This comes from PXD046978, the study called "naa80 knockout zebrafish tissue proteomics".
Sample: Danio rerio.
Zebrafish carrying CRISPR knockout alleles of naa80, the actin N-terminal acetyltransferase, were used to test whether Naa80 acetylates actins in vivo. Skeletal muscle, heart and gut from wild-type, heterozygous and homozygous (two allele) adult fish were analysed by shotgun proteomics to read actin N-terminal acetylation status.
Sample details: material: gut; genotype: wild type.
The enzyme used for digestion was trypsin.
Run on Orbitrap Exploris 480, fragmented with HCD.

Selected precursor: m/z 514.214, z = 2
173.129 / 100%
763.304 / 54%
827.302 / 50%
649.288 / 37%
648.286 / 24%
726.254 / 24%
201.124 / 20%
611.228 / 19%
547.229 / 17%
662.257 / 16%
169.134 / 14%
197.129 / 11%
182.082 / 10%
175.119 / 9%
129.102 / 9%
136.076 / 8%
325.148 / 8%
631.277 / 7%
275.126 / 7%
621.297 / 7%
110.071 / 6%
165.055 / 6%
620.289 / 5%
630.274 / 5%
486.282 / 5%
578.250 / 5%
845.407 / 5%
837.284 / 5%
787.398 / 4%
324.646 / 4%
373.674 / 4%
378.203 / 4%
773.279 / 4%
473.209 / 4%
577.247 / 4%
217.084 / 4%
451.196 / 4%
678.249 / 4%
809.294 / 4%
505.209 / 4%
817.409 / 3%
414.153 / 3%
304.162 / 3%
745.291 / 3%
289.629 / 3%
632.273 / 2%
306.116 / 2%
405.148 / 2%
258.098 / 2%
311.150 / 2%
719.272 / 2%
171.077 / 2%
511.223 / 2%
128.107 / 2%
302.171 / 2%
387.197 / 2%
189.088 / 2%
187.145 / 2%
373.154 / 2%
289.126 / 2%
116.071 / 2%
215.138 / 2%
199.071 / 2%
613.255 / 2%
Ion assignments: 173.129 = a(2), 175.119 = y(1), 187.145 = internal LT-CO, 189.088 = internal TD-CO, 197.129 = internal LT-H2O, 199.071 = internal TD-H2O, 201.124 = b(2), 215.138 = internal LT, 217.084 = internal TD, 302.171 = b(3), 304.162 = y(2), 306.116 = y(4) 2+, 387.197 = y(3)-CH4SO, 405.148 = y(6)-H2O 2+, 414.153 = y(6) 2+, 451.196 = y(3), 505.209 = precursor-H2O 2+, 547.229 = y(4)-CH4SO, 611.228 = y(4), 662.257 = y(5)-CH4SO, 726.254 = y(5), 763.304 = y(6)-CH4SO, 809.294 = y(6)-H2O, 827.302 = y(6)
Putative peptide: SLTDC(+57.02)M(+15.99)ER
Confidence: 99%
Also possible: none found
Modified residues: carbamidomethylation on C5 and oxidation on M6
Calculated mass: 1026.4110 Da
Bond coverage: 6 of 7
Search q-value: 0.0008
Neutral mass: 1026.413 Da
Stretches of unproven order: S1-L2